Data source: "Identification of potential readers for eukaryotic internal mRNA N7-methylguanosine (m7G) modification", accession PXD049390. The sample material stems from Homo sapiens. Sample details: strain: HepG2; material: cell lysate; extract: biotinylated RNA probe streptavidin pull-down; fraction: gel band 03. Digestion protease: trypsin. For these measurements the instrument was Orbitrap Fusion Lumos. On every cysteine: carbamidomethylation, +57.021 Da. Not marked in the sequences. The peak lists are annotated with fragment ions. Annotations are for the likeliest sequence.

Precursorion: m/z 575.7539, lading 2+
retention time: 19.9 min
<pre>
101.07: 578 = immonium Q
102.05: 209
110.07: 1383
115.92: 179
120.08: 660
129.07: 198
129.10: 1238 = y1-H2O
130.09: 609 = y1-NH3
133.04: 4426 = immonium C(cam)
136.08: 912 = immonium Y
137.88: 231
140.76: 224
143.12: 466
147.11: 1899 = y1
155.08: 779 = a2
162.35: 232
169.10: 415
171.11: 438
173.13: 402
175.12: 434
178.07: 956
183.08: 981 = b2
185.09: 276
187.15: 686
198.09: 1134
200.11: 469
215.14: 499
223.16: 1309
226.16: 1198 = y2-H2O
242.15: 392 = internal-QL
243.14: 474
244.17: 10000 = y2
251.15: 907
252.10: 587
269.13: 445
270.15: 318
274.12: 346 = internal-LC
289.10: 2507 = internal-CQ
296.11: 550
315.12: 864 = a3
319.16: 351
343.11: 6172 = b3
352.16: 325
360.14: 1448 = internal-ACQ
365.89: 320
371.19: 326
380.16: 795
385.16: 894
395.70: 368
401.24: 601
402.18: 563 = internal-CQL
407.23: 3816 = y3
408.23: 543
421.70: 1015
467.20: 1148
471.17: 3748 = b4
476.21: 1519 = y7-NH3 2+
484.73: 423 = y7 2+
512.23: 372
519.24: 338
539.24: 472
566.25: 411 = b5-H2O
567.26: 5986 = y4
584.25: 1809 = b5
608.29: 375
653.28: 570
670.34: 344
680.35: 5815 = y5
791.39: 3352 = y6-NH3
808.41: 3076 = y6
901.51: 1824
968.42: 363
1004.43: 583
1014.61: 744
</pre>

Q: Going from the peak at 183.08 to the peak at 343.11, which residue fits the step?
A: A gap of 160.03 fits cysteine (C) with carbamidomethylation, residue mass 160.03.

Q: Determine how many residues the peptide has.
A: It has 9 residues.

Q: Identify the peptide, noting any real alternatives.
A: [Gln->pyro-Glu]-QACQLCYPK [99%]

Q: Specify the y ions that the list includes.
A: y1, y2, y3, y4, y5, y6 and y7.

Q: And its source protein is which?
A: Zinc finger CCCH domain-containing protein 7B (ZC3H7B, Q9UGR2), residues 423 to 431.

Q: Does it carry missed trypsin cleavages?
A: No missed cleavages.